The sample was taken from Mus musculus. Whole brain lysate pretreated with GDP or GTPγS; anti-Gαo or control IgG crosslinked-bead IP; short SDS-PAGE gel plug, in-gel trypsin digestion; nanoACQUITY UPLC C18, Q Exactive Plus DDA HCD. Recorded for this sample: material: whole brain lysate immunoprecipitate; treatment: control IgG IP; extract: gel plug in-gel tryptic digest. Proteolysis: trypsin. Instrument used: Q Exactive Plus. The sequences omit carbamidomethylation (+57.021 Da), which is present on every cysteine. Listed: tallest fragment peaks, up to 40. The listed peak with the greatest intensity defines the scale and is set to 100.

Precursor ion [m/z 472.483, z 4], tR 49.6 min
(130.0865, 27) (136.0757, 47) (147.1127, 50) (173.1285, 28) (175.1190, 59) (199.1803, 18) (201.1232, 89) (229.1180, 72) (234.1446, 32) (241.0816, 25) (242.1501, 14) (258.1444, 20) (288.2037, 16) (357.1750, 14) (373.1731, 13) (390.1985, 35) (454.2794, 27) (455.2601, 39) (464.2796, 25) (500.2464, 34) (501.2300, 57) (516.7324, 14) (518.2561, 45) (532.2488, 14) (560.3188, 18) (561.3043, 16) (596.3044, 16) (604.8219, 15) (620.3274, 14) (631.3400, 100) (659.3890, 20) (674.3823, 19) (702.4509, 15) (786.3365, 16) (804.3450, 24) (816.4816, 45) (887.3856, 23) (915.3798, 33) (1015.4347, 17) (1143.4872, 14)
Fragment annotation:
- 147.1127: y1
- 390.1985: y3
- 518.2561: y4
- 631.3400: y5
- 229.1180: b2
- 1015.4347: b8
- 1143.4872: b9
- 130.0865: y1-NH3
- 258.1444: y2-H2O
- 373.1731: y3-NH3
- 500.2464: y4-H2O
- 501.2300: y4-NH3
- 201.1232: a2
- 242.1501: int QI
Suggested sequence: VEEEEERNQILQNEK
Probability: 99%
Mods: none | Formula: C77H127N23O32 | Explained intensity: 48% | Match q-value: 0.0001 | Source protein: Myosin-10 (Myh10, Q61879) | Protein positions: 931-945 | Taxon: Mus musculus | Neutral mass: 1885.903 Da